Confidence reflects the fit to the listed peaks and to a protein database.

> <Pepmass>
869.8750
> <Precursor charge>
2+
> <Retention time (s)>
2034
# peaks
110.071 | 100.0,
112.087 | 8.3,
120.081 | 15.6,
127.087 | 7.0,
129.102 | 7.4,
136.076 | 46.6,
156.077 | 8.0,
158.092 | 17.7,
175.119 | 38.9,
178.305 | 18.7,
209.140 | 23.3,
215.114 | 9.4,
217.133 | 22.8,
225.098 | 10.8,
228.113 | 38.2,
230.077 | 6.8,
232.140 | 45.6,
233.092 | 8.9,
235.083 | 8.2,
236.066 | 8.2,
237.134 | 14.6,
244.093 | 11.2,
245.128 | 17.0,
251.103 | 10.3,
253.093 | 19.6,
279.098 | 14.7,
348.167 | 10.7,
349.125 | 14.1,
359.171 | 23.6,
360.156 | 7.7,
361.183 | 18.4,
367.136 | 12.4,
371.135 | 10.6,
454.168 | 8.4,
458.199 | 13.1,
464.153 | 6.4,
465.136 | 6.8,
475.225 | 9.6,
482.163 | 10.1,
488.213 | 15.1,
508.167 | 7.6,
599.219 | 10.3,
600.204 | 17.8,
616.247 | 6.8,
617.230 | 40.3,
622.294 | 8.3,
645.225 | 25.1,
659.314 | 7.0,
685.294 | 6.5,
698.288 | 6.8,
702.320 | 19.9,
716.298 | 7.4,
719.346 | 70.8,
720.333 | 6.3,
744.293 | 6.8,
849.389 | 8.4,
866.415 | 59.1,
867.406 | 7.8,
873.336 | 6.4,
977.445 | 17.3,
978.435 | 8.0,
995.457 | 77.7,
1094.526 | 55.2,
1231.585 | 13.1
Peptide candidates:
  YDNN[+0.9840]HVEFPFNEGR (confidence 0.55)
  YDN[+0.9840]NHVEFPFNEGR (confidence 0.45)
Identified fragments, taking the likeliest candidate: immonium H at 110.071 | immonium R-17 at 112.087 | immonium F at 120.081 | immonium Y at 136.076 | y(1)-17 at 158.092 | y(1) at 175.119 | int. HV-28 at 209.140 | y(2)-17 at 215.114 | int. FP-28 at 217.133 | int. N[+0.9840]H-28 at 225.098 | int. DN at 230.077 | y(2) at 232.140 | int. HV at 237.134 | int. NE at 244.093 | int. FP at 245.128 | a(2) at 251.103 | int. N[+0.9840]H at 253.093 | b(2) at 279.098 | int. PFN at 359.171 | y(3) at 361.183 | int. NN[+0.9840]H at 367.136 | y(4)-17 at 458.199 | y(4) at 475.225 | int. DNN[+0.9840]H at 482.163 | int. PFNE at 488.213 | b(4) at 508.167 | a(5) at 617.230 | y(5) at 622.294 | b(5) at 645.225 | y(6)-17 at 702.320 | a(6) at 716.298 | y(6) at 719.346 | b(6) at 744.293 | y(7)-17 at 849.389 | y(7) at 866.415 | b(7) at 873.336 | y(8)-18 at 977.445 | y(8)-17 at 978.435 | y(8) at 995.457 | y(9) at 1094.526 | y(10) at 1231.585

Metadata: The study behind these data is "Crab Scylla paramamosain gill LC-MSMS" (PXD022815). The sample was obtained from Scylla paramamosain. Gill proteins extracted with 8 M urea and sonication, cleaned up, separated by SDS-PAGE in five fractions, in-gel trypsin digestion, fractions pooled; C18 nanoLC with 194 min gradient on Orbitrap Fusion Lumos, DDA HCD; MaxQuant LFQ. Protease for the digest: trypsin. Spectra from Orbitrap Fusion Lumos, fragmentation method HCD.